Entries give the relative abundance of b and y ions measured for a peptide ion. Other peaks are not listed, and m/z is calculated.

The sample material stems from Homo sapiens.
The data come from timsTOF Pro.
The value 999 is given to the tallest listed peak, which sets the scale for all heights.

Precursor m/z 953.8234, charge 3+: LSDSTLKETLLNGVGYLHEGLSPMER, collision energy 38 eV
504.230 285 b5
528.251 785 y9++
532.255 369 y4
544.795 583 b10++
584.793 333 y10++
617.314 285 b6
619.287 357 y5
658.359 488 b12++
666.324 547 y11++
686.870 285 b13++
694.835 999 y12++
736.404 630 b14++
745.409 285 b7
789.392 606 y7
829.901 595 y15++
874.452 131 b8
902.988 464 b17++
918.435 119 y8
942.985 428 y17++
971.518 690 b18++
975.499 131 b9
993.509 285 y18++
1036.039 250 b19++
1055.494 357 y9
1058.031 488 y19++
1122.078 523 y20++
1164.608 440 b22++
1168.578 131 y10
1331.641 380 y11

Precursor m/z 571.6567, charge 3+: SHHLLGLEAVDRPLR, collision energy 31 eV
225.098 737 b2
271.182 491 y4++
288.203 270 y2
323.177 180 b6++
362.157 655 b3
385.256 614 y3
413.748 418 y7++
475.241 590 b4
478.270 410 y8++
479.759 352 b9++
534.812 360 y9++
541.357 205 y4
563.322 704 y10++
588.325 295 b5
619.864 712 y11++
645.347 172 b6
656.384 90 y5
676.406 688 y12++
713.383 287 b13++
744.936 999 y13++
826.489 180 y7
887.473 483 b8
955.532 229 y8
1351.806 237 y12

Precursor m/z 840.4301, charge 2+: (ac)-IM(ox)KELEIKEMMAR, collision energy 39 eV
508.237 924 y4
637.280 670 y5
765.375 999 y6
915.486 383 b7
1043.581 266 b8
1172.623 436 b9

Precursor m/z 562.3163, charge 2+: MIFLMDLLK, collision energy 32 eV
245.132 280 b2
373.281 330 y3
392.200 188 b3
488.308 284 y4
619.348 275 y5
732.432 307 y6
879.501 999 y7
992.585 247 y8

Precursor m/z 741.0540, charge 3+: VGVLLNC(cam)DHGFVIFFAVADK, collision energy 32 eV
256.166 723 b3
369.250 329 b4
503.282 631 y5
733.377 657 y13++
870.414 394 y15++
910.503 315 y8
926.956 920 y16++
983.498 710 y17++
1009.572 289 y9
1033.032 999 y18++
1061.543 789 y19++

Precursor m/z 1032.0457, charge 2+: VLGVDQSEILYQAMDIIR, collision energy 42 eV
213.160 148 b2
270.181 409 b3
288.203 636 y2
369.250 136 b4
401.287 477 y3
484.277 999 b5
516.314 579 y4
612.335 227 b6
647.354 511 y5
699.367 511 b7
718.392 999 y6
828.410 125 b8
846.450 818 y7
941.494 715 b9
1009.514 454 y8
1054.578 420 b10
1122.598 522 y9
1217.641 363 b11
1235.682 477 y10
1345.700 272 b12
1416.737 375 b13
1451.756 125 y12
1579.815 500 y13

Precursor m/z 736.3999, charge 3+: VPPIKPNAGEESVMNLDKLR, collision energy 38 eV
288.203 237 y2
416.298 342 y3
445.250 210 y7++
494.784 526 y8++
531.325 999 y4
535.360 96 b5
538.300 412 y9++
602.821 105 y10++
644.409 105 y5
667.343 193 y11++
725.374 88 b14++
758.452 403 y6
782.395 228 b15++
836.920 456 y15++
874.515 447 b9
889.492 193 y7
896.451 500 b17++
900.967 491 y16++
957.509 447 y17++
988.561 342 y8
1006.036 719 y18++
1054.562 307 y19++
1075.593 491 y9
1204.635 96 y10

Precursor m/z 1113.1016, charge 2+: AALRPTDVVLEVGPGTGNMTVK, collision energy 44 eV
347.229 513 y3
412.267 430 b4
725.394 513 b7
824.462 999 b8
923.531 153 b9
961.477 874 y10
1165.658 444 b11

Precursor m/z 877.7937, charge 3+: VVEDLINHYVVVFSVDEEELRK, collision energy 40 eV
402.217 302 y6++
416.298 453 y3
443.214 194 b4
460.745 201 b8++
509.264 654 y8++
542.277 999 b9++
545.341 345 y4
552.780 158 y9++
556.298 158 b5
591.811 525 b10++
626.314 783 y10++
641.346 755 b11++
669.382 187 b6
674.383 165 y5
675.849 395 y11++
690.880 654 b12++
764.414 381 b13++
774.917 611 y13++
783.425 72 b7
803.426 367 y6
807.930 101 b14++
856.449 151 y14++
857.464 331 b15++
918.453 783 y7
920.484 165 b8
924.978 302 y15++
982.000 345 y16++
1017.521 352 y8
1038.542 172 y17++
1083.547 395 b9
1095.084 165 y18++
1104.553 539 y9
1182.615 402 b10
1217.118 453 y20++
1243.134 172 b21++
1251.622 367 y10
1281.684 201 b11
1350.690 431 y11
1449.758 79 y12
1527.821 158 b13

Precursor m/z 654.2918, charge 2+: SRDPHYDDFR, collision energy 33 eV
322.187 999 y2
359.167 759 b3
437.214 125 y3
552.241 395 y4
715.305 260 y5
871.369 416 b7
949.416 250 y7
986.396 239 b8

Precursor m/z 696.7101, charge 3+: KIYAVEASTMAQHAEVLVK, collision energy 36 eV
242.186 316 b2
246.181 242 y2
352.703 297 b6++
359.265 483 y3
388.221 321 b7++
398.240 288 y7++
405.250 362 b3
431.737 316 b8++
458.334 297 y4
462.269 149 y8++
476.287 293 b4
497.788 311 y9++
563.308 441 y10++
575.355 423 b5
583.300 102 b11++
587.376 451 y5
613.832 181 y11++
647.329 316 b12++
657.348 251 y12++
658.413 753 y6
692.866 590 y13++
704.398 302 b6
715.858 232 b13++
751.377 107 b14++
757.388 330 y14++
775.435 297 b7
795.472 753 y7
806.922 543 y15++
815.898 999 b15++
842.440 409 y16++
862.467 270 b8
865.433 697 b16++
921.975 525 b17++
923.531 502 y8
923.972 539 y17++
963.515 112 b9
971.509 251 b18++
980.514 228 y18++
994.568 367 y9
1125.609 102 y10
1165.592 214 b11
1226.656 107 y11
1293.651 279 b12
1313.688 311 y12
1384.725 102 y13
1513.768 274 y14